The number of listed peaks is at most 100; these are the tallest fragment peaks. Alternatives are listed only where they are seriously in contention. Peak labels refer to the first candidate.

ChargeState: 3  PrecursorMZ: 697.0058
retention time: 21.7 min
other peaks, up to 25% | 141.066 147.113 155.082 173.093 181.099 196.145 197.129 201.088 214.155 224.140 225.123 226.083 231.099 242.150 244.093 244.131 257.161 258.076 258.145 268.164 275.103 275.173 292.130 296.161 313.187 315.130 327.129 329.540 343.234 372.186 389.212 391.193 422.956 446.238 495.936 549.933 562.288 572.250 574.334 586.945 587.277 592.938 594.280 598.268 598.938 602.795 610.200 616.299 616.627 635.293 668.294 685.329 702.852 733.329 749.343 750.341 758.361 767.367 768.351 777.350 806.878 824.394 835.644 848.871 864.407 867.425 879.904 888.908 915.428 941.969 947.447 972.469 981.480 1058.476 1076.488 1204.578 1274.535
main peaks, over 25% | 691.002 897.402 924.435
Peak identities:
147.113  y1
275.173  y2
389.212  y3
446.238  y4
574.334  y5
947.447  y8
1076.488  y9
1204.578  y10
602.795  y10²⁺
702.852  y12²⁺
767.367  y13²⁺
824.394  y14²⁺
888.908  y15²⁺
924.435  y16²⁺
616.627  y16³⁺
242.150  b2
313.187  b3
257.161  y2-H2O
258.145  y2-NH3
372.186  y3-NH3
1058.476  y9-H2O
594.280  y10-NH3²⁺
758.361  y13-H2O²⁺
879.904  y15-H2O²⁺
915.428  y16-H2O²⁺
972.469  y17-NH3²⁺
224.140  b2-H2O
225.123  b2-NH3
296.161  b3-NH3
668.294  b6-NH3
768.351  b7-H2O
867.425  b8-H2O
749.343  b13-H2O²⁺
214.155  a2
691.002  precursor-H2O³⁺
173.093  AE-CO internal
201.088  AE internal
226.083  EN-H2O internal
231.099  ET internal
244.093  EN internal
244.131  DK internal
315.130  AEN internal
What it could be:
- QLAENETVKEEEDKGNQK (prob. 0.99)
Modifications: none; Formula: C85H141N25O36; Calculated monoisotopic mass: 2087.9971 Da; Intensity explained: 61%; Backbone bonds with an ion: 13 of 17; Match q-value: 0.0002; Species: Arabidopsis thaliana; Precursor neutral mass: 2087.996 Da

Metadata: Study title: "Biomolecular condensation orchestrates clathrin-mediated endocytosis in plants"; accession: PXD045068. Sample origin: Arabidopsis thaliana. The sample: strain: PSB-D; material: cell suspension culture. The proteins were cleaved with trypsin. Mass spectrometer: Q Exactive.